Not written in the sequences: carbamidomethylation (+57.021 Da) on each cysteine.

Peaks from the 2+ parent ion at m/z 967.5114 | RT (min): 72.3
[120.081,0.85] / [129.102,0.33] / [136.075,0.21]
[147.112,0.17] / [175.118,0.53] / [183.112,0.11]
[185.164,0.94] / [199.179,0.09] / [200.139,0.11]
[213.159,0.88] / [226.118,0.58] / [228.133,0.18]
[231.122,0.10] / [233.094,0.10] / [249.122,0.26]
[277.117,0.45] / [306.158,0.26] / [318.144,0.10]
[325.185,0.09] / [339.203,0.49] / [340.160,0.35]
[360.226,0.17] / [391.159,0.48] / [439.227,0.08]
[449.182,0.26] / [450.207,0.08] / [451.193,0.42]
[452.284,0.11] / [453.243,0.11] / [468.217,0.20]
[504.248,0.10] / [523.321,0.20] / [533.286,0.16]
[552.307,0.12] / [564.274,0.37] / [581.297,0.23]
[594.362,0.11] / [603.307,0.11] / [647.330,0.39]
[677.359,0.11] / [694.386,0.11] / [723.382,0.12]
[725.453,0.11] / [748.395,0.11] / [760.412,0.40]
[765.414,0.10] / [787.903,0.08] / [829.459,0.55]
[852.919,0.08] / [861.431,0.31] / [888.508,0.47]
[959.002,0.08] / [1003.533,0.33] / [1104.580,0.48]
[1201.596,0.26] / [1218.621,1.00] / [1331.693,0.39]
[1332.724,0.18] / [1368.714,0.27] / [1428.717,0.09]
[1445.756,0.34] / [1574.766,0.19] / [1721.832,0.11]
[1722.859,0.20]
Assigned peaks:
175.118  y1
306.158  y2
533.286  y4
647.330  y5
760.412  y6
888.508  y7
1003.533  y8
1104.580  y9
1218.621  y10
1331.693  y11
1445.756  y12
723.382  y12(2+)
1574.766  y13
787.903  y13(2+)
1721.832  y14
861.431  y14(2+)
213.159  b2
360.226  b3
603.307  b5
1201.596  y10-NH3
1428.717  y12-NH3
852.919  y14-NH3(2+)
185.164  a2
959.002  prec-NH3(2+)
200.139  int. NL-CO
228.133  int. NL
249.122  int. FE-CO
277.117  int. FE
391.159  int. FEN
120.081  imm. F
Best match: LVFENLNTDKLNNIMR
Confidence in the match: 99%
Mods: none
Precursor error: -0.5 ppm
Explained intensity: 61%
Bonds covered: 13 of 15
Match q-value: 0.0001
Neutral mass: 1933.008 Da

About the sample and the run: Species: Mus musculus. Sample details: material: male germ cells; fraction: fraction 5. The proteins were cleaved with trypsin. The instrument was Q Exactive HF, and the fragmentation method was HCD.